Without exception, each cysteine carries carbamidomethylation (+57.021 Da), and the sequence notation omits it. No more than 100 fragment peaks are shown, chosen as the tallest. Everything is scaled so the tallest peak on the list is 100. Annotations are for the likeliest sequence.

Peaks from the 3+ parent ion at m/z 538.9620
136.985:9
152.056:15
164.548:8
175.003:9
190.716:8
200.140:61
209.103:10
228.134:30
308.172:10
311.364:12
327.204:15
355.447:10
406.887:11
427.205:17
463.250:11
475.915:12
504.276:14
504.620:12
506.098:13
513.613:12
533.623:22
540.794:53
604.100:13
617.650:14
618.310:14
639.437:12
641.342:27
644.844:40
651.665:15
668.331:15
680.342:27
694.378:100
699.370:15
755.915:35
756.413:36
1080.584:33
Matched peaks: y3 +HDR (427.205), y5 +TI (641.342), y9 (1080.584), y9 2+ (540.794), y11 2+ +AH (644.844), y12 2+ +V (694.378), b2 +NL (228.134), b3 +V (327.204), b6-NH3 2+ (308.172), a2 (200.140), int AH (209.103)
Call: NLVAHPDKVTIHDR
Match probability: 90%
PTMs: none | Elemental formula: C70H115N23O21 | Calculated mass: 1613.8638 Da | Intensity explained: 51% | Cleavages seen: 5 of 13 | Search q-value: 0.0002

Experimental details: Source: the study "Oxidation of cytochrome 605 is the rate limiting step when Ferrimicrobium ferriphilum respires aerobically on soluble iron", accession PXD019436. Species: Ferrimicrobium acidiphilum DSM 19497. Experimental condition: strain: DSM 19497; material: cells. Proteolysis was carried out with trypsin. Setup: Orbitrap Fusion, HCD.